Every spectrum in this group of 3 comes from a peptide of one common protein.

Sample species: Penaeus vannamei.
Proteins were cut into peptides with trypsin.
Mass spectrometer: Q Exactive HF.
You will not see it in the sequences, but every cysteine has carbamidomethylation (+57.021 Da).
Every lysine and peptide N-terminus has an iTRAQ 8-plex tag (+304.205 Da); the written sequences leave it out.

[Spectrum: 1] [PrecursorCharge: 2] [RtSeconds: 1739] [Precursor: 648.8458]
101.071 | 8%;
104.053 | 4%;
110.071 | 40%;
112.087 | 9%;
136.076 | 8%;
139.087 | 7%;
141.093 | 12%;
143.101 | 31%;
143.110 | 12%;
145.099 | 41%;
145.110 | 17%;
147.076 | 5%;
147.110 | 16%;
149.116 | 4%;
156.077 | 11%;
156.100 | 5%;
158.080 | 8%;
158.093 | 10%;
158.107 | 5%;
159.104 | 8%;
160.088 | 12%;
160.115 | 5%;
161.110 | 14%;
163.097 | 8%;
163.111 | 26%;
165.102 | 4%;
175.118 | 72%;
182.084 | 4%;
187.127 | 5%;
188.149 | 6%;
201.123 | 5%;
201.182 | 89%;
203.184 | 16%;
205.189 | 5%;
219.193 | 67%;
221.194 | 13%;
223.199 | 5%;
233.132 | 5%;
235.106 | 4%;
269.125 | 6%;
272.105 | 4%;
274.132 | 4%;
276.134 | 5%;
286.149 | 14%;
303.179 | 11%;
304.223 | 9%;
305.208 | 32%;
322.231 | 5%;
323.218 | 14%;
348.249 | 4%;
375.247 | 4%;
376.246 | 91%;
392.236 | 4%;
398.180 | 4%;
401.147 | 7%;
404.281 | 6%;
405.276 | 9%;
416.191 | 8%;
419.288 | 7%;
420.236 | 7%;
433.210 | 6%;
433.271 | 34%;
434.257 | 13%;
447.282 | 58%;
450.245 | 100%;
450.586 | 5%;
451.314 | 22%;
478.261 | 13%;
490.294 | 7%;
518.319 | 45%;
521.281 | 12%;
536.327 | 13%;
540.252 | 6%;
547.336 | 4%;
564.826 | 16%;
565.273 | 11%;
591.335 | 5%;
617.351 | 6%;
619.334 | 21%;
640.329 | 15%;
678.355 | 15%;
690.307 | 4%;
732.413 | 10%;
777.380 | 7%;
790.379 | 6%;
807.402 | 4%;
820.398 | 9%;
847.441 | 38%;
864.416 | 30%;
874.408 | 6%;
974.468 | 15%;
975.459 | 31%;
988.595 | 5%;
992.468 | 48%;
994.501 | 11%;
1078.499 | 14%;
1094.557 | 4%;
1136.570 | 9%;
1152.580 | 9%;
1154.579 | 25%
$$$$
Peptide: QGEIDFQR
Posterior probability: 99%
Other contenders: none
Labelled peaks:
- y1, 175.118
- y2, 303.179
- y3, 450.245
- y4, 565.273
- y5, 678.355
- y6, 807.402
- y7, 864.416
- b1, 433.271
- b2, 490.294
- b3, 619.334
- b4, 732.413
- b5, 847.441
- b6, 994.501
- y1-NH3, 158.093
- y2-NH3, 286.149
- y4-H2O^2, 274.132
- y6-NH3, 790.379
- a1, 405.276
- a3, 591.335
- parent-NH3^2, 640.329
- Imm-Q, 101.071
- Imm-R-NH3, 112.087

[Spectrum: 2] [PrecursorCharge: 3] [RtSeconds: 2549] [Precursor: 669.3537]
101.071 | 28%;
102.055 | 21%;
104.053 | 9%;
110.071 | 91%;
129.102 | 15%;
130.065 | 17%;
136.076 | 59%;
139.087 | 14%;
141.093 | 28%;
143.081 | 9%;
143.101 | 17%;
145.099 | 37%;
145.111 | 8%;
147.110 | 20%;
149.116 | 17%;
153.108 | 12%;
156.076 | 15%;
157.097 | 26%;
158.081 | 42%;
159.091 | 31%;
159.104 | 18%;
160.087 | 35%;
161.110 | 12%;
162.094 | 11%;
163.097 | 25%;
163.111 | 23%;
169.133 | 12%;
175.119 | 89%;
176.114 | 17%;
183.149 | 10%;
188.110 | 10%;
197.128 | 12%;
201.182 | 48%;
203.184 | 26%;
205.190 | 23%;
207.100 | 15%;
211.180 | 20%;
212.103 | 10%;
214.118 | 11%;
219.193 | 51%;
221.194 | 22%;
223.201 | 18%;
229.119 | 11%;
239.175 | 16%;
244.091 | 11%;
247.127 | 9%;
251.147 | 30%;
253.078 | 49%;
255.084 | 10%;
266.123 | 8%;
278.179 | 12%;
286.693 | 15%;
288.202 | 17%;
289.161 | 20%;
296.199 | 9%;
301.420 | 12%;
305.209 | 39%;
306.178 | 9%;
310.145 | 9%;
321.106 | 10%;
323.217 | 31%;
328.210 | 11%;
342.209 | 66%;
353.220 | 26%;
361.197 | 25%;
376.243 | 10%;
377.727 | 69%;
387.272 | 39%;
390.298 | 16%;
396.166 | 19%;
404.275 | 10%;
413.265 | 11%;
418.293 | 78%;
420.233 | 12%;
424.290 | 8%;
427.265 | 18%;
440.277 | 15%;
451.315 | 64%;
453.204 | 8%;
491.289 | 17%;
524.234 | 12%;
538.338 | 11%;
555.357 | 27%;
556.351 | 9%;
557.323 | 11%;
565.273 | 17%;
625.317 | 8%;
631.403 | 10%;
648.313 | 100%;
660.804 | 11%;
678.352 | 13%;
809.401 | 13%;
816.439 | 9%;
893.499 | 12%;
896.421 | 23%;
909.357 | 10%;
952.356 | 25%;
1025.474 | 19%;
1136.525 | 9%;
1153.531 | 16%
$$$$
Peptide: IHQAVQESMIFENR
Posterior probability: 99%
Other contenders: none
Labelled peaks:
- y1, 175.119
- y2, 289.161
- y4, 565.273
- y5, 678.352
- y6, 809.401
- y7, 896.421
- y8, 1025.474
- y9, 1153.531
- b1, 418.293
- b2, 555.357
- b2^2, 278.179
- b3^2, 342.209
- b4^2, 377.727
- b5^2, 427.265
- b6^2, 491.289
- y9-NH3, 1136.525
- a1, 390.298
- Imm-Q, 101.071
- Imm-E, 102.055
- Imm-M, 104.053
- Imm-H, 110.071

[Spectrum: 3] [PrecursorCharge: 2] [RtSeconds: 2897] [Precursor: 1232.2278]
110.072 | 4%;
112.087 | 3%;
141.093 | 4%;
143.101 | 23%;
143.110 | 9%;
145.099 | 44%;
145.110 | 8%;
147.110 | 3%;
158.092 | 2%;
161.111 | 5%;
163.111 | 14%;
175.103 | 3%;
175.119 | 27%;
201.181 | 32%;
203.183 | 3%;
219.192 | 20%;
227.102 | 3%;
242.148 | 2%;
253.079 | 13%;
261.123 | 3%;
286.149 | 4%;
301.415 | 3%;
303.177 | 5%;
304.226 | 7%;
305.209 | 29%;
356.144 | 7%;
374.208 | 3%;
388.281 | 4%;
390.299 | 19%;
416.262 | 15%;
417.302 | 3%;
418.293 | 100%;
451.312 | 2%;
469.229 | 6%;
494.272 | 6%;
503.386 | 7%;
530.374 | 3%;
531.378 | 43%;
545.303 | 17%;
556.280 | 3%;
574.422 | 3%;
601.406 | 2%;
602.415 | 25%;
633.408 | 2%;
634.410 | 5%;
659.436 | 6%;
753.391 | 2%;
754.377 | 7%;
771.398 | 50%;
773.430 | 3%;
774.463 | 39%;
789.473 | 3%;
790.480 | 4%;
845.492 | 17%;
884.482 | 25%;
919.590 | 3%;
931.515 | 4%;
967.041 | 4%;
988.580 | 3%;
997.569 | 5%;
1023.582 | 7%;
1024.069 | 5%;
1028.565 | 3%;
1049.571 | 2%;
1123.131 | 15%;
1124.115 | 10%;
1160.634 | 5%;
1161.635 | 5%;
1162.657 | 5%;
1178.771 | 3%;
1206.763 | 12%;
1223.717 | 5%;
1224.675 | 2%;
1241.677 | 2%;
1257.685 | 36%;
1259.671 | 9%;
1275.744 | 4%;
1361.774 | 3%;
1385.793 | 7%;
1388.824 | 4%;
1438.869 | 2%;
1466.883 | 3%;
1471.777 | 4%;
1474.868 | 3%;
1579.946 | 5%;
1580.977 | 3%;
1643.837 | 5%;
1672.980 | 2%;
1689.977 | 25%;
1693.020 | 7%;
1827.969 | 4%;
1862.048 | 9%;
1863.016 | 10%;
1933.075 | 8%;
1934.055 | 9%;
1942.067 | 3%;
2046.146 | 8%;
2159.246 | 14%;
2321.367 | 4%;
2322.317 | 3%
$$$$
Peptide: ILAGDKPYILPEELQR
Posterior probability: 99%
Other contenders: none
Labelled peaks:
- y1, 175.119
- y2, 303.177
- y3, 416.262
- y4, 545.303
- y6, 771.398
- y7, 884.482
- y8, 997.569
- y9, 1160.634
- y10, 1257.685
- y11, 1689.977
- y11^2, 845.492
- y13, 1862.048
- y13^2, 931.515
- y14, 1933.075
- y14^2, 967.041
- y15, 2046.146
- y15^2, 1023.582
- b1, 418.293
- b2, 531.378
- b3, 602.415
- b4, 659.436
- b5, 774.463
- b6, 1206.763
- b8, 1466.883
- b9, 1579.946
- b9^2, 790.480
- b10, 1693.020
- y1-NH3, 158.092
- y2-NH3, 286.149
- y6-H2O, 753.391
- y6-NH3, 754.377
- a1, 390.299
- a2, 503.386
- a3, 574.422
- a6, 1178.771
- parent-NH3^2, 1223.717
- int(PE), 227.102
- int(LQ), 242.148
- int(PY), 261.123
- int(PEE), 356.144
- int(PYI), 374.208
- int(LPEE), 469.229
- Imm-R-NH3, 112.087
- intact tag, 305.209
- y9+i, 1161.635

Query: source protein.
Alpha-actinin, sarcomeric (C7M84_009022, A0A3R7SS49).

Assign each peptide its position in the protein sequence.
IHQAVQESMIFENR (6-19), QGEIDFQR (102-109), ILAGDKPYILPEELQR (150-165).

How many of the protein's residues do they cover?
Sequence coverage: 38/207 residues, 18%.